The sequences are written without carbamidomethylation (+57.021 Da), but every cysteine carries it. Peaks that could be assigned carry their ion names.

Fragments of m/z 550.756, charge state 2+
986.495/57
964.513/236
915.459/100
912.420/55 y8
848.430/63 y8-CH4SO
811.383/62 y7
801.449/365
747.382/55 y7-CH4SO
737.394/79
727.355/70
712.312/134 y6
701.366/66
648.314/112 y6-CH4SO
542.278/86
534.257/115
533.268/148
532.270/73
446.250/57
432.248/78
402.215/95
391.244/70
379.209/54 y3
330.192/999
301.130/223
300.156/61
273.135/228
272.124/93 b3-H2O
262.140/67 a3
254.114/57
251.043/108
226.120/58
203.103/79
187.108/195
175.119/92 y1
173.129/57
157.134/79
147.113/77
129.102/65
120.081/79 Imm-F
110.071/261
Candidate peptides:
  STTVAM[Oxidation]DFGR (confidence 90%)
Modified residues: oxidation on M6 | Theoretical neutral mass: 1099.4968 Da | Share of listed intensity explained: 17% | Bond coverage: 5 of 9 | Organism: Mycobacterium tuberculosis | Measured neutral mass: 1099.497 Da | Order not fixed by the main ion series: S1-T2, A5-D7, F8-G9
Another precursor seems to contribute: HYGALQGLDK (2+), giving y1 at 147.113, b2 at 301.130, y4 at 432.248, b7 at 727.355, y8 at 801.449, y9 at 964.513

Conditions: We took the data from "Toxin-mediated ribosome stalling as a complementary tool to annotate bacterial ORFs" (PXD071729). Sample origin: Mycobacterium tuberculosis H37Rv. Proteolytic enzyme: trypsin. Analysis was carried out on Orbitrap Eclipse.